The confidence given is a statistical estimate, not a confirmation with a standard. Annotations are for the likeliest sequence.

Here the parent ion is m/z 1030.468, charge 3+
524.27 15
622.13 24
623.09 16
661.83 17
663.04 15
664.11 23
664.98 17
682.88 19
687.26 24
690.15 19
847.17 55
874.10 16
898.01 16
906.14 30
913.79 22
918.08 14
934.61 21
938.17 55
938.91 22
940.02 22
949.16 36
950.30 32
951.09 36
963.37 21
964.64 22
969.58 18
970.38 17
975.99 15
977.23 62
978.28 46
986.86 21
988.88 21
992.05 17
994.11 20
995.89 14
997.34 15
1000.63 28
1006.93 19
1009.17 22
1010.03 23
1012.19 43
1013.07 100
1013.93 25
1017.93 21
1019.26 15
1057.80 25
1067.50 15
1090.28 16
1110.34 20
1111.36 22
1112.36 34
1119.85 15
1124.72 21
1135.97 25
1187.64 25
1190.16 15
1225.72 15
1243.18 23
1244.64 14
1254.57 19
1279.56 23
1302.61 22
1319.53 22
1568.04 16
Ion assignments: 622.13 -> y5, 997.34 -> y8, 1112.36 -> y9, 661.83 -> y11++, 1057.80 -> y20++, 1111.36 -> b20++, 906.14 -> y17-H2O++, 847.17 -> b15-H2O++, 1225.72 -> y10 or b22-H2O++
Top candidate: FYQFLNYLDGGSFGTGPIDEFVDAM(ox)NR 90%
Modified residues: oxidation on M25
Molecular formula: C141H197N33O44S
Explained intensity: 15%
Bonds covered: 6 of 26
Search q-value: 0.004
Order not shown by the fragments: F1-Y7, L8-G16, P17-I18, F21-V22, D23-R27

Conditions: The analysed material came from Pieris rapae rapae. Sample details: health: wild-caught adult male. The digestion used trypsin. Spectra were recorded on Orbitrap Fusion Lumos using CID fragmentation. The fragment scans are low resolution (about ±0.5 m/z).